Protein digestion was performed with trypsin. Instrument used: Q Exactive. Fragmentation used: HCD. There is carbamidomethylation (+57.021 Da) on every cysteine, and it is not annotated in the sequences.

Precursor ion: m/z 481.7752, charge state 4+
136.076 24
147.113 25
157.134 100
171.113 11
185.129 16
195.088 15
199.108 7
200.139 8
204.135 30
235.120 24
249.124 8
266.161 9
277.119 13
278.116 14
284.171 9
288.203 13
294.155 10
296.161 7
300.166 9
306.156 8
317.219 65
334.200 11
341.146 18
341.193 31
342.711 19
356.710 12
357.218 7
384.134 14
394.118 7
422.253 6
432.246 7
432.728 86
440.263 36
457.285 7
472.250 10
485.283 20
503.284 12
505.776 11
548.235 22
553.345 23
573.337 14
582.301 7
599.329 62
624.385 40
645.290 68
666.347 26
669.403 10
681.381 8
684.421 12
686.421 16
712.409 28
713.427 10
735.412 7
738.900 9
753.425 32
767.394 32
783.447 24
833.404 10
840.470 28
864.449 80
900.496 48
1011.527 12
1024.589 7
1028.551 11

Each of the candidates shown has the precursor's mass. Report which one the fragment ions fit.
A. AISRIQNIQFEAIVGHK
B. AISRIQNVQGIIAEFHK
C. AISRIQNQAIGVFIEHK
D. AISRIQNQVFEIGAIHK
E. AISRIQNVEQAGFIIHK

The answer is A. Matched ions (b and y): 13 for A, 5 for B, 5 for C, 5 for D and 5 for E.

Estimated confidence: 0.99
Fragment matches:
147.113: y1
284.171: y2
341.193: y3
440.263: y4
553.345: y5
624.385: y6
753.425: y7
900.496: y8
1028.551: y9
185.129: b2
669.403: b6
783.447: b7
1024.589: b9
266.161: y2-H2O
422.253: y4-H2O
735.412: y7-H2O
1011.527: y9-NH3
505.776: y9-H2O++
157.134: a2
294.155: int. VGH
485.283: int. SRIQ